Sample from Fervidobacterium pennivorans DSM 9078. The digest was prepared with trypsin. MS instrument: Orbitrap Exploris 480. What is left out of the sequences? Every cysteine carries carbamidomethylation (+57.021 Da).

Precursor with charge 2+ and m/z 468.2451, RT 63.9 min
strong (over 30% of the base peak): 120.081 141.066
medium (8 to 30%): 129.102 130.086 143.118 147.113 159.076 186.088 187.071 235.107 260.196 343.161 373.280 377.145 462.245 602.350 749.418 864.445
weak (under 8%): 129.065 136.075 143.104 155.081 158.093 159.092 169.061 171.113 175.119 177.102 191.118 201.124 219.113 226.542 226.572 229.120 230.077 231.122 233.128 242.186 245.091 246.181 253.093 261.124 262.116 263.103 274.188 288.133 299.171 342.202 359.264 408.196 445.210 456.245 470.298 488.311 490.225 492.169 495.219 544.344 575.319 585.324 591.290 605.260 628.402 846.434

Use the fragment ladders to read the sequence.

The 2+ precursor ion, m/z 468.2451, has neutral mass 934.476 Da.

The y series is read from the C-terminus and starts from water plus a proton (19.018):
y1 147.113: +128.095 = K
y2 260.196: +113.083 = L/I
y3 373.280: +113.084 = L/I
y4 488.311: +115.031 = D
y5 602.350: +114.039 = N
y6 749.418: +147.068 = F
y7 864.445: +115.027 = D
Gap between the last y ion and the whole peptide (MH+): 71.04 = A

The sequence assigned to this spectrum is ADFNDLLK, and its computed mass is 934.476 Da. The mass differences alone cannot distinguish L from I.

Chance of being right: 99%
Assignments: 147.11 y1, 260.20 y2, 373.28 y3, 488.31 y4, 602.35 y5, 749.42 y6, 864.45 y7, 187.07 b2, 129.10 y1-H2O, 130.09 y1-NH3, 242.19 y2-H2O, 470.30 y4-H2O, 585.32 y5-NH3, 846.43 y7-H2O, 169.06 b2-H2O, 159.08 a2, 201.12 DL-CO internal, 229.12 DL internal, 230.08 ND internal, 235.11 DF-CO internal, 262.12 FN internal, 263.10 DF internal, 342.20 DLL internal, 343.16 NDL internal, 377.15 DFN internal, 456.25 NDLL internal, 490.23 FNDL internal, 492.17 DFND internal, 120.08 immonium F